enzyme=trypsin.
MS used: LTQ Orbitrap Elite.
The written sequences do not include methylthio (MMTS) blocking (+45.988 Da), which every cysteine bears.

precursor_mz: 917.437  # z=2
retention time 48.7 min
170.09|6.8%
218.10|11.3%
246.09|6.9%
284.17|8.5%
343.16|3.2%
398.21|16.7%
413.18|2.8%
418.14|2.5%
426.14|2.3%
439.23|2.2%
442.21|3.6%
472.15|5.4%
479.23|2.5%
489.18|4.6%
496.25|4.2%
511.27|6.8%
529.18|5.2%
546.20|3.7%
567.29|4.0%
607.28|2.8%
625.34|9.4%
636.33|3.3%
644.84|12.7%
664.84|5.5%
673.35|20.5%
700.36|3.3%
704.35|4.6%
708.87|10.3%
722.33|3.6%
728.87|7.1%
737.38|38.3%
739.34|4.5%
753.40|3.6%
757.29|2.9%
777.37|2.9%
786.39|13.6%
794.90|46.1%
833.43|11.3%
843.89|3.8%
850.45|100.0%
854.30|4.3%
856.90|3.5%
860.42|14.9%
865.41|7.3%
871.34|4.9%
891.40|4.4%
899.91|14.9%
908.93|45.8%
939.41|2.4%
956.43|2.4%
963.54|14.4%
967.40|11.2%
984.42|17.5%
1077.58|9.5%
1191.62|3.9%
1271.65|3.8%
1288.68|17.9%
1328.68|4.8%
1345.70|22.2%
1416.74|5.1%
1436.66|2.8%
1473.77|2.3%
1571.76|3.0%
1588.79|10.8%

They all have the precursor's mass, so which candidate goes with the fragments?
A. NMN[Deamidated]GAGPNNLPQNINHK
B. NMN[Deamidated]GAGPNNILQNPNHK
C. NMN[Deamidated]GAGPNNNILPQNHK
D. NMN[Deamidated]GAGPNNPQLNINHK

A. Matched b and y fragment ions: 27 for A, 25 for B, 23 for C and 24 for D.

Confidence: 99%
Labelled peaks: 850.45 is y7, 794.90 is y15^2, 908.93 is precursor-NH3^2, 737.38 is y14^2, 1345.70 is y12, 673.35 is y12^2, 1288.68 is y11, 984.42 is b10, 398.21 is y3, 860.42 is y16^2, 963.54 is y8, 786.39 is y15-NH3^2, 644.84 is y11^2, 833.43 is y7-NH3, 218.10 is a2, 967.40 is b10-NH3, 1588.79 is y15, 708.87 is y13^2, 1077.58 is y9, 625.34 is y5, 284.17 is y2, 728.87 is y14-NH3^2, 246.09 is b2, 664.84 is y12-NH3^2, 472.15 is b5-NH3, 529.18 is b6-NH3, 1416.74 is y13, 871.34 is b9, 1328.68 is y12-NH3, 704.35 is internal PQNINH, 489.18 is b5, 854.30 is b9-NH3, 567.29 is internal PQNIN, 1191.62 is y10, 1271.65 is y11-NH3, 546.20 is b6, 753.40 is y6, 700.36 is y13-NH3^2, 636.33 is y11-NH3^2, 1571.76 is y15-NH3, 757.29 is b8, 1436.66 is b14, 418.14 is b4, 956.43 is a10, 1473.77 is y14, 439.23 is internal PNNL